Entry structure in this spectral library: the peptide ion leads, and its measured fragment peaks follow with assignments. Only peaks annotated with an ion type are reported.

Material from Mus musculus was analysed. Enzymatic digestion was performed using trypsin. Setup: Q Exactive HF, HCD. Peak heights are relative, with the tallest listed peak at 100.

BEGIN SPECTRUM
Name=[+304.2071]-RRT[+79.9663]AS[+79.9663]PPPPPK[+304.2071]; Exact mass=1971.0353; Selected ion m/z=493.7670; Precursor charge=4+
          peak_mz RelativeIntensity        assignment
=====================================================
         274.6899                 2             y2 2+
         305.2146                 4           tag ion
         323.2162                 3             y3 2+
         350.7306                 5       b3-H3PO4 2+
         386.2491                 2       b4-H3PO4 2+
         435.2376                 4             b4 2+
         451.3200                17                y1
         469.7484               100       b5-H3PO4 2+
         509.7318                 3         b5-H2O 2+
         518.2748                23       b6-H3PO4 2+
         548.3730                41                y2
         566.8016                 2       b7-H3PO4 2+
         567.2634                10             b6 2+
         645.4260                 8                y3
END SPECTRUM
Reliability: near certain, 99%

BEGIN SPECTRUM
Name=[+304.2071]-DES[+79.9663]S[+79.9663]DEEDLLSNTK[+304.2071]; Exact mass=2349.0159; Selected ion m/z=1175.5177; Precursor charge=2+
          peak_mz RelativeIntensity        assignment
=====================================================
         305.2144                46           tag ion
         420.2413                87                b1
         451.3200               100                y1
         521.2891                14                a2
         549.2845                35                b2
         552.3682                38                y2
         618.3049                15          b3-H3PO4
         666.4114                25                y3
         753.4430                57                y4
         866.5267                15                y5
         979.6110                21                y6
        1094.6373                 8                y7
END SPECTRUM
Reliability: near certain, 99%